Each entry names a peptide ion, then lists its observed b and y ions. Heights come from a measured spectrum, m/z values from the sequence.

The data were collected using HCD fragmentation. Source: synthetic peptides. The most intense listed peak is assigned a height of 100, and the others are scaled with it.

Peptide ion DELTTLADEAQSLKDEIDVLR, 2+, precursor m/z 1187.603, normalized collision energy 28
175.12 36 y1
245.08 37 b2
288.20 25 y2
358.16 36 b3
387.27 100 y3
459.21 33 b4
502.30 40 y4
560.26 18 b5
615.38 26 y5
673.34 39 b6
758.40 27 y13^2
815.92 18 y14^2
851.44 39 y15^2
859.45 82 y7
907.98 28 y16^2
958.50 36 y17^2
987.55 62 y8
1009.03 55 y18^2
1065.57 44 y19^2
1100.63 31 y9
1130.09 37 y20^2
1315.72 57 y11
1386.76 64 y12
1515.80 48 y13
1630.83 65 y14
1701.87 75 y15
1814.95 16 y16
1987.93 11 b18

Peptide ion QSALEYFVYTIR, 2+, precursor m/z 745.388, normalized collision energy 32
175.12 22 y1
216.10 32 b2
287.14 33 b3
288.20 6 y2
389.25 17 y3
400.22 6 b4
529.26 3 b5
552.31 40 y4
651.38 40 y5
692.33 1 b6
798.45 72 y6
839.39 1 b7
961.51 100 y7
1090.56 80 y8
1203.64 36 y9
1274.68 37 y10
1361.71 13 y11

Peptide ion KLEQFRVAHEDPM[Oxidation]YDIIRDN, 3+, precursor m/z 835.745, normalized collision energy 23
133.06 7 y1
242.19 3 b2
248.09 1 y2
371.23 2 b3
404.19 2 y3
517.27 2 y4
555.31 9 b9^2
576.77 28 y9^2
619.84 15 b10^2
630.36 7 y5
634.28 1 y10^2
677.35 100 b11^2
698.81 1 y11^2
725.88 2 b12^2
745.38 3 y6
767.34 6 y12^2
799.39 4 b13^2
802.85 1 y13^2
852.39 2 y14^2
880.92 2 b14^2
901.53 1 b7
908.45 5 y7
930.44 2 y15^2
938.44 6 b15^2
972.56 3 b8
994.98 1 b16^2
1003.97 1 y16^2
1051.52 2 b17^2
1068.00 2 y17^2
1109.62 2 b9
1132.52 7 y18^2
1152.54 20 y9
1189.07 3 y19^2
1238.66 1 b10
1267.56 3 y10
1353.69 4 b11

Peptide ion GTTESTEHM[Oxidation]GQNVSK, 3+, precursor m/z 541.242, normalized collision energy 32
147.11 43 y1
159.08 99 b2
234.14 86 y2
260.12 20 b3
333.21 18 y3
458.72 23 y8^2
573.76 24 y10^2
617.28 100 y11^2
632.34 43 y6
681.80 77 y12^2
732.33 92 y13^2
916.43 24 y8

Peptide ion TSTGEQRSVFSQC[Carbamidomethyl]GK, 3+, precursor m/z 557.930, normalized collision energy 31
147.11 2 y1
189.09 15 b2
204.13 5 y2
363.67 2 y6^2
364.16 8 y3
492.22 2 y4
534.77 4 y9^2
579.26 9 y5
598.80 17 y10^2
663.32 11 y11^2
691.83 63 y12^2
726.32 19 y6
742.35 100 y13^2
785.87 36 y14^2
825.39 2 y7
912.42 2 y8

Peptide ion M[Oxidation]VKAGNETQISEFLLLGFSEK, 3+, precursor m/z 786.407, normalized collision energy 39
147.11 67 y1
247.11 16 b2
309.16 13 b6^2
363.19 54 y3
424.20 16 b8^2
488.23 28 b9^2
510.26 20 y4
567.28 100 y5
617.31 18 b6
680.36 59 y6
746.35 30 b7
793.45 43 y7
847.40 19 b8
906.53 23 y8
975.46 40 b9
1041.53 22 b19^2
1053.60 14 y9
1269.67 33 y11

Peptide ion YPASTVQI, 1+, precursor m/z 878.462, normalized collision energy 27
260.16 35 y2
261.12 26 b2
332.16 29 b3
359.23 10 y3
419.19 37 b4
460.28 4 y4
520.24 47 b5
547.31 14 y5
618.35 3 y6
619.31 100 b6
715.40 35 y7
747.37 81 b7

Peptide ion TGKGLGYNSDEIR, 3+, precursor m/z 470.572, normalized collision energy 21
159.08 4 b2
175.12 10 y1
209.13 1 y3^2
257.65 1 b6^2
266.64 2 y4^2
287.17 4 b3
288.20 21 y2
310.16 16 y5^2
339.18 11 b7^2
344.19 1 b4
367.18 25 y6^2
396.21 50 b8^2
417.25 36 y3
439.72 22 b9^2
448.71 5 y7^2
457.28 21 b5
477.22 2 y8^2
497.24 10 b10^2
514.30 33 b6
532.27 61 y4
533.76 1 y9^2
561.76 3 b11^2
562.27 3 y10^2
618.30 2 b12^2
619.30 100 y5
626.32 6 y11^2
654.83 12 y12^2
677.36 55 b7
733.35 38 y6
791.40 13 b8
878.44 1 b9
896.41 1 y7
953.43 1 y8
993.46 1 b10
1122.51 1 b11
1123.54 1 y10

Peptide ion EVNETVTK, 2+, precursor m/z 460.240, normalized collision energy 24
147.11 14 y1
229.12 25 b2
346.18 6 y6^2
691.36 100 y6

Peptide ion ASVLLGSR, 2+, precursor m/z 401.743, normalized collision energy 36
159.08 14 b2
175.12 27 y1
258.14 10 b3
262.15 4 y2
273.17 1 y5^2
319.17 55 y3
371.23 3 b4
432.26 100 y4
545.34 99 y5
644.41 26 y6
731.44 10 y7